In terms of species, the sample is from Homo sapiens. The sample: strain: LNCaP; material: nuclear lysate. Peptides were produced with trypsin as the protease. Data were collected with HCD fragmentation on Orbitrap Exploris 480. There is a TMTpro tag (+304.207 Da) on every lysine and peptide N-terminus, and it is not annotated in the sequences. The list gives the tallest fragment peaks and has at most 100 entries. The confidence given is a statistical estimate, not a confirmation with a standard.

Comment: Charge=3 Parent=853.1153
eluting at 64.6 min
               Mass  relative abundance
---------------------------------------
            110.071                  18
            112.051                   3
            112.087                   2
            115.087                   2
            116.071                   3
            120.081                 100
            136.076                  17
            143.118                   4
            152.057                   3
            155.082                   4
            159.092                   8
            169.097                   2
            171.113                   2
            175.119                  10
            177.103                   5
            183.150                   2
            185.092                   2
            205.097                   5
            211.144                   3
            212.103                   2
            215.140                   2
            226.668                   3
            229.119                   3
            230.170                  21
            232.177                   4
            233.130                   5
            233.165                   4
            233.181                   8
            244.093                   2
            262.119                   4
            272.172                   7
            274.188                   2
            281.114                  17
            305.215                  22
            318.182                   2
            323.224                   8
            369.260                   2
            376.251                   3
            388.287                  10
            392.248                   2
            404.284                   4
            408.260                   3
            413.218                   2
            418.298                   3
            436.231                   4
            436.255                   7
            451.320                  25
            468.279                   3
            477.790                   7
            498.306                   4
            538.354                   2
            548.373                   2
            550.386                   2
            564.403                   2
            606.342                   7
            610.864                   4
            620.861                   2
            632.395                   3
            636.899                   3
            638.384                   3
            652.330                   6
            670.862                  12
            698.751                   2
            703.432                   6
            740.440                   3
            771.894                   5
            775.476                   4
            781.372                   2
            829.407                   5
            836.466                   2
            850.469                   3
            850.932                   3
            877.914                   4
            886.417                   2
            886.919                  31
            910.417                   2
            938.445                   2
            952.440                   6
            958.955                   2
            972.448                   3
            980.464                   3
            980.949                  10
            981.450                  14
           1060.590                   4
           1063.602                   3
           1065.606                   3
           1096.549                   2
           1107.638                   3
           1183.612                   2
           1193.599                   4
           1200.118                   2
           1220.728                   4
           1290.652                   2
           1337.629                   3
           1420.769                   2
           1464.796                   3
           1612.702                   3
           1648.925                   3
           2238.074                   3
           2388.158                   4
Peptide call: MTDQ[Deamidated]EAIQDLWQWRK [90%]
Calculated monoisotopic mass: 2556.3292 Da | Backbone bonds with an ion: 8 of 14 | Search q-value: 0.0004 | From protein: Nucleophosmin (NPM1, P06748) | Position in protein: 278-292 | Neutral mass: 2556.324 Da
Identified fragments: 451.32 y1, 1107.64 y5, 1220.73 y6, 610.86 y6 2+, 436.26 b1, 652.33 b3, 781.37 b4, 910.42 b5, 981.45 b6, 1337.63 b9, 408.26 a1, 112.09 imm R-NH3, 159.09 imm W, 305.22 whole tag